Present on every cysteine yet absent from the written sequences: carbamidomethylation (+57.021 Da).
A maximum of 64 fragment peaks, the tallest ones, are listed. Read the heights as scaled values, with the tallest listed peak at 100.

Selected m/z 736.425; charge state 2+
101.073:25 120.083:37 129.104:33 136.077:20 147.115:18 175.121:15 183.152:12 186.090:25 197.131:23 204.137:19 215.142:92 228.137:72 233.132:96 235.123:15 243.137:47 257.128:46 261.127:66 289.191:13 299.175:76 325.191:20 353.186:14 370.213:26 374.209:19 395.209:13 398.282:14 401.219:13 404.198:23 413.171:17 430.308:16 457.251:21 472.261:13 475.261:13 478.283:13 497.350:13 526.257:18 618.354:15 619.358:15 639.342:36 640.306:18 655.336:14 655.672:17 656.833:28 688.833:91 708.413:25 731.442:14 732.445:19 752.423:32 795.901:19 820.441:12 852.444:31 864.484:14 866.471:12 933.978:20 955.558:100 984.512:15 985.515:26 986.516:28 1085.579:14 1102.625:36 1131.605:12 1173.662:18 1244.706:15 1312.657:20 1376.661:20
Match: INAAFPDAEILIGK - confident, 99%
Mods: none | Molecular formula: C68H110N16O20 | Calculated mass: 1470.8082 Da | Explained intensity: 36% | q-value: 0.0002 | Source protein: MBL fold metallo-hydrolase (RAK27_07620, A0AAW9K4A8) | Residues the ladder does not order: I1-N2, P6-I10
Labelled peaks: 120.083 (imm. F) | 129.104 (y1-H2O) | 147.115 (y1) | 204.137 (y2) | 228.137 (b2) | 257.128 (internal-NAA) | 299.175 (b3) | 353.186 (b4-NH3) | 370.213 (b4) | 404.198 (internal-NAAF) | 413.171 (internal-PDAE) | 430.308 (y4) | 478.283 (y9^2) | 526.257 (internal-PDAEI) | 639.342 (internal-PDAEIL) | 955.558 (y9) | 1102.625 (y10) | 1173.662 (y11) | 1244.706 (y12)

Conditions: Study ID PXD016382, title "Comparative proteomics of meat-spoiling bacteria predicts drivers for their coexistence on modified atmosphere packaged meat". Sample details: material: bacterial cells; medium: meat simulation medium; time: exponential growth phase. Proteolytic enzyme: trypsin. Fragmentation: HCD; instrument: Q Exactive HF-X.